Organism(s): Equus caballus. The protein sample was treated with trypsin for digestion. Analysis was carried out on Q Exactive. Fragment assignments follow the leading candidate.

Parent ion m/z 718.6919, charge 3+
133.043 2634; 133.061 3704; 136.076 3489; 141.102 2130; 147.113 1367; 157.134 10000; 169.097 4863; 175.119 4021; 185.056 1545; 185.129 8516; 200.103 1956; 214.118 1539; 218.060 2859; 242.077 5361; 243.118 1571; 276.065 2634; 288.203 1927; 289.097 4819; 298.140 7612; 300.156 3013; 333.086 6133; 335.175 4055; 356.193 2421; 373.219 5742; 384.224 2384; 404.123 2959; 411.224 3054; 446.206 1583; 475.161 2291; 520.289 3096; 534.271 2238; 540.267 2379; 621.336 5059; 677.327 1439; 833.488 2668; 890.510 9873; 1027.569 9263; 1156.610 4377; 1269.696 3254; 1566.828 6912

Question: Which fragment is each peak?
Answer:
a2: 157.134
y8: 890.510
y9: 1027.569
b2: 185.129
int(PAE): 298.140
y14: 1566.828
int(DC(+57.02)G): 333.086
y3: 373.219
y5: 621.336
int(AP): 169.097
int(C(+57.02)GA): 289.097
y10: 1156.610
y1: 175.119
y11: 1269.696
y4: 520.289
int(PAEL): 411.224
b3: 300.156
int(ADC(+57.02)G): 404.123
int(C(+57.02)G): 218.060
y7: 833.488
immonium C(cam): 133.043
int(DC(+57.02)): 276.065
y3-NH3: 356.193
int(PAELE): 540.267
int(AP-CO): 141.102
int(PAELEH): 677.327

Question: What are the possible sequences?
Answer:
1. IADC(+57.02)GAPAELEHGLVTFPTR: 99%

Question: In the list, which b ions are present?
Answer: b2 and b3.

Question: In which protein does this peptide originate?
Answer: Complement C1s subcomponent (MASP1, A0A3Q2LEZ9), residues 429 to 448.

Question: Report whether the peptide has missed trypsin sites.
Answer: No missed sites.

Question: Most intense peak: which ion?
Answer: m/z 157.134 is identified as a2, representing the first 2 residues (IA), charge 1+, minus CO.